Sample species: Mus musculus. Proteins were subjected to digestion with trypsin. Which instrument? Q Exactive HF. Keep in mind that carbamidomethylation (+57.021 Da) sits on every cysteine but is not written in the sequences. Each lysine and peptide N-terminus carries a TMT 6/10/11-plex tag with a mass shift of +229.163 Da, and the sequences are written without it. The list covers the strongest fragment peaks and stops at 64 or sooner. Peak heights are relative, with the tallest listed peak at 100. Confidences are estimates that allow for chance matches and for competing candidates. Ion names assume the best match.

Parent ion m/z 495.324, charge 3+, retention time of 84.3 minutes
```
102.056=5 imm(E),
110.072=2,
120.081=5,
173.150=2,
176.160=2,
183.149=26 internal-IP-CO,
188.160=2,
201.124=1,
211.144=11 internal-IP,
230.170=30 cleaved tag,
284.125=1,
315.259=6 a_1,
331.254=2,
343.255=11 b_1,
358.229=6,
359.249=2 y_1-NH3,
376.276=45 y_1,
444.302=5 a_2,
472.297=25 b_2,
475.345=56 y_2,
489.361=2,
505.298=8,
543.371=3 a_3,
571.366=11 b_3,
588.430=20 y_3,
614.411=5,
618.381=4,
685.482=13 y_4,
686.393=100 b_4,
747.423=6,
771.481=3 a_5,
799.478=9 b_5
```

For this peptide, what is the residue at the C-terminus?
K, lysine.

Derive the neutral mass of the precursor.
Neutral mass = 3 × (m/z − 1.00728) = 1482.950 Da.

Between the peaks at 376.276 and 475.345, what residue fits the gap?
gap=99.069; residue=valine (V); residue mass=99.068

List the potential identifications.
1. LEVDIPLVK (prob. 99%)

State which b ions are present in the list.
b1, b2, b3, b4 and b5.

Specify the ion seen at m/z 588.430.
Peak m/z 588.430 -> y_3: the last 3 residues (LVK), charge 1+.

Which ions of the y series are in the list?
y1, y2, y3 and y4.